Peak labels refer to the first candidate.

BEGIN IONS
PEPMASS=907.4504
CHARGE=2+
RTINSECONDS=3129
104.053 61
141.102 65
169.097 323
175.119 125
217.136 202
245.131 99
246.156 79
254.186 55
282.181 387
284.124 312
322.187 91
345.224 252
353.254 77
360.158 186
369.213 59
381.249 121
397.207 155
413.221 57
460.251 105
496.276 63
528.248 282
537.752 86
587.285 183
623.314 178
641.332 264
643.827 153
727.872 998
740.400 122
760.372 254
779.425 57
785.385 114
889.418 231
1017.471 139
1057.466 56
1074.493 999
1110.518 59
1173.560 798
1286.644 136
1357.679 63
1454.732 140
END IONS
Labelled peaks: 175.12 y1; 246.16 y2; 345.22 y3; 460.25 y4; 623.31 y5; 760.37 y6; 889.42 y7; 1017.47 y8; 1074.49 y9; 537.75 y9++; 1173.56 y10; 587.29 y10++; 1286.64 y11; 643.83 y11++; 1357.68 y12; 1454.73 y13; 727.87 y13++; 785.39 y14++; 245.13 b2; 360.16 b3; 528.25 b5; 641.33 b6; 740.40 b7; 1057.47 y9-NH3; 217.14 a2; 141.10 int PA-CO; 169.10 int PA; 282.18 int PAI; 284.12 int DPA; 381.25 int PAIV; 397.21 int LDPA; 104.05 Imm-M
Possible peptides: {"MLDPAIVGQEHYDVAR": "99%"}
Modified residues: none; Formula: C79H124N22O25S; Error: +1.9 ppm; Explained intensity: 94%; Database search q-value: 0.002; Neutral mass: 1812.886 Da

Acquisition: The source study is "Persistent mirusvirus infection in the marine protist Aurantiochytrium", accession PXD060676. Protease: trypsin. Instrument: Orbitrap Fusion Lumos, HCD.